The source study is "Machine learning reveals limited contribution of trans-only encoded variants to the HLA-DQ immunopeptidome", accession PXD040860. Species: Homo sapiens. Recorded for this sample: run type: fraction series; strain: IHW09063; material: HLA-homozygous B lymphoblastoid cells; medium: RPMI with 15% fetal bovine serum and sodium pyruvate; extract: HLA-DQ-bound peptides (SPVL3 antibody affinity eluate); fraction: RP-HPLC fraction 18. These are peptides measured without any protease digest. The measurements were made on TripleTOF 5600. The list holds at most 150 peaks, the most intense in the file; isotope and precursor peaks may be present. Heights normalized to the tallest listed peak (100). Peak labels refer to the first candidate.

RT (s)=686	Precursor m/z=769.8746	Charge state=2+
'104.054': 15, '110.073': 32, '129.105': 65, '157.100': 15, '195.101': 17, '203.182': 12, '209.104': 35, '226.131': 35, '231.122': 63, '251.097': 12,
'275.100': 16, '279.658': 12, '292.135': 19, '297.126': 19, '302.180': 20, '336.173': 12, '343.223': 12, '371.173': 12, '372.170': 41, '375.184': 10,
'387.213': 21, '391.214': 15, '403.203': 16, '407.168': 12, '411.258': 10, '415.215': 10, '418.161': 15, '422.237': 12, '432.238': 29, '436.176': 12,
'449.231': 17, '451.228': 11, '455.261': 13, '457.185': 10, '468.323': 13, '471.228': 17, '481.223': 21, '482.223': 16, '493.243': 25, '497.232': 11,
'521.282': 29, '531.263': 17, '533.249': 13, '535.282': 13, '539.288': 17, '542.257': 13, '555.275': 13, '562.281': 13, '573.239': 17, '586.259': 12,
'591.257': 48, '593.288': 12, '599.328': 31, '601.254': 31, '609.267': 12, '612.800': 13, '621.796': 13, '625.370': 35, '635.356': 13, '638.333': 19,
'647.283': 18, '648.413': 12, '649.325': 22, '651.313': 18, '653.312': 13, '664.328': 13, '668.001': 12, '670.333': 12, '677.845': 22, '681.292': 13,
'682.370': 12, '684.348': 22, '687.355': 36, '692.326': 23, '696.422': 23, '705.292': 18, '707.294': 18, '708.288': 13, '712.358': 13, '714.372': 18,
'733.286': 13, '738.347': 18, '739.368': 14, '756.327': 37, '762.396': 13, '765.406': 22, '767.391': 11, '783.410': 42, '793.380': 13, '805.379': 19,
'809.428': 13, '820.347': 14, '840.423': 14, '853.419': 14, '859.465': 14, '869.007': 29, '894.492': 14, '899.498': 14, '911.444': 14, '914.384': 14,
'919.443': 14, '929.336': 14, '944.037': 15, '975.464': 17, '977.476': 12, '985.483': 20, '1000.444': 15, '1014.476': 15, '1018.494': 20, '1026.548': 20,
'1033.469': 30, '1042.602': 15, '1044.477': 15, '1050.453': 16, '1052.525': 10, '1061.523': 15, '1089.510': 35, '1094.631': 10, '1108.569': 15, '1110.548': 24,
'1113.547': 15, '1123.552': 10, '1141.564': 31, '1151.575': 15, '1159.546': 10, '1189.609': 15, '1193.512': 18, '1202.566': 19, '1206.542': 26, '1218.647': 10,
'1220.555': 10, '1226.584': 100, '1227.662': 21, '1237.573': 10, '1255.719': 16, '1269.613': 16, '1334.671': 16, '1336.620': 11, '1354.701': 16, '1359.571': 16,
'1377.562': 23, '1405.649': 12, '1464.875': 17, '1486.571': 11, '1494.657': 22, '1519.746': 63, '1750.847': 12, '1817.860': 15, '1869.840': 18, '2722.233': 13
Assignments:
104.054	M immonium
110.073	H immonium
157.100	a2
297.126	y2
372.170	HAY internal
432.238	b4-H2O
521.282	b5
562.281	b10-H2O²⁺
612.800	b11-H2O²⁺
621.796	b11²⁺
677.845	y11²⁺
684.348	b6
687.355	b12²⁺
756.327	y6
765.406	b7-H2O
783.410	b7
894.492	b8-NH3
1000.444	y8-H2O
1018.494	y8
1026.548	b9
1089.510	y9
1123.552	b10-H2O
1141.564	b10
1226.584	y10
1336.620	y11-H2O
1354.701	y11
Peptide call: SPKHAYVKDDTMF - firm, 99%
Monoisotopic mass: 1537.7235 Da
Cleavages seen: 10 of 12
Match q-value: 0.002
Protein: TNF receptor-associated factor 1 (TRAF1, Q13077)
Species: Homo sapiens
Measured neutral mass: 1537.735 Da